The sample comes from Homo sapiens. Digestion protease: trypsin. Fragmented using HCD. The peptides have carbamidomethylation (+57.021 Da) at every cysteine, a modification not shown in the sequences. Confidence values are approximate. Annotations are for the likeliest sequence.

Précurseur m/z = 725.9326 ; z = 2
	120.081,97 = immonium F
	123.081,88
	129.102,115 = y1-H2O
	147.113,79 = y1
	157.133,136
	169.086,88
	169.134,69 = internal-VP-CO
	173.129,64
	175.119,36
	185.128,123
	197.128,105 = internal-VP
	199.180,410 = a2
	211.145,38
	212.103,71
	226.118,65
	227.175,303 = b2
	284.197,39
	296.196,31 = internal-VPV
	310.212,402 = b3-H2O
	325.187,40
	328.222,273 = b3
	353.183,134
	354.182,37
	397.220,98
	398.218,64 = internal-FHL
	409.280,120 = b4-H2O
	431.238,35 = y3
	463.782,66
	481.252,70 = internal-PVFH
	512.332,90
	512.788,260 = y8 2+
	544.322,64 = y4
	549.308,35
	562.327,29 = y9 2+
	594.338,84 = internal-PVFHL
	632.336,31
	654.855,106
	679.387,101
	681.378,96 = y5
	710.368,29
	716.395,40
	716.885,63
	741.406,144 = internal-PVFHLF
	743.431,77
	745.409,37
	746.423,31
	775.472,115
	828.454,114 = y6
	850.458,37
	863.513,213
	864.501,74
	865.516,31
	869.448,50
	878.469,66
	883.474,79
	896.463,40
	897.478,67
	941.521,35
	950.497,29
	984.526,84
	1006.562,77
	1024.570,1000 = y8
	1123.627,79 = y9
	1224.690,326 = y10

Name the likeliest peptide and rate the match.
IITVPVFHLFHK, high

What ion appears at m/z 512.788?
It is y8 2+ at m/z 512.788: the last 8 residues (PVFHLFHK), charge 2+.

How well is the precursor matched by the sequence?
The theoretical value, m/z 725.9321, yields a relative error of +0.7 ppm.

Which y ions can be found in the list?
y1, y3, y4, y5, y6, y8, y9 and y10.